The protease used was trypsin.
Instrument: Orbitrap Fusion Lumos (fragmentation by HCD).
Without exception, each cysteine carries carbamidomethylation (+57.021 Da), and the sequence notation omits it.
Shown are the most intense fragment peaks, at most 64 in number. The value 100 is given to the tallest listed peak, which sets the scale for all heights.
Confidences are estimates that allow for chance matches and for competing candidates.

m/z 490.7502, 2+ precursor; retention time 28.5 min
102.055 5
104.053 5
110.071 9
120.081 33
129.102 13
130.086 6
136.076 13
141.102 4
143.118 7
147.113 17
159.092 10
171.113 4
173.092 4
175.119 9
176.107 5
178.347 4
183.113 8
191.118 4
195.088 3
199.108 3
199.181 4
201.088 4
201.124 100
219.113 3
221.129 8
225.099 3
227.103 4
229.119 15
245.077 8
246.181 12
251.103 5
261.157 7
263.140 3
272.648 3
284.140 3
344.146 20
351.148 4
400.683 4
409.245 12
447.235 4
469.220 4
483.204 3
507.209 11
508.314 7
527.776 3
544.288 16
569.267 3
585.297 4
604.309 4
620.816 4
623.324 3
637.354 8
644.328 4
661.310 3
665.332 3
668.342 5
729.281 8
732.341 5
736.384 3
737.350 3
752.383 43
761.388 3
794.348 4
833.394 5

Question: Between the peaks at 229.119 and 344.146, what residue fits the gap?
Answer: The residue matching the gap of 115.027 is aspartate (D), residue mass 115.027.

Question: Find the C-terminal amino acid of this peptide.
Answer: K (lysine).

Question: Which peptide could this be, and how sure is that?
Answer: {"DLDEVYVK": "very strong, 99%"}

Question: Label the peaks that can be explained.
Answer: E immonium (102.055), y1-H2O (129.102), y1-NH3 (130.086), Y immonium (136.076), y1 (147.113), a2 (201.124), b2 (229.119), int. DE (245.077), y2 (246.181), int. VY (263.140), b3 (344.146), y3 (409.245), int. DEVY (507.209), y4 (508.314), y5 (637.354), y6 (752.383)

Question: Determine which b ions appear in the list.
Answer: b2 and b3.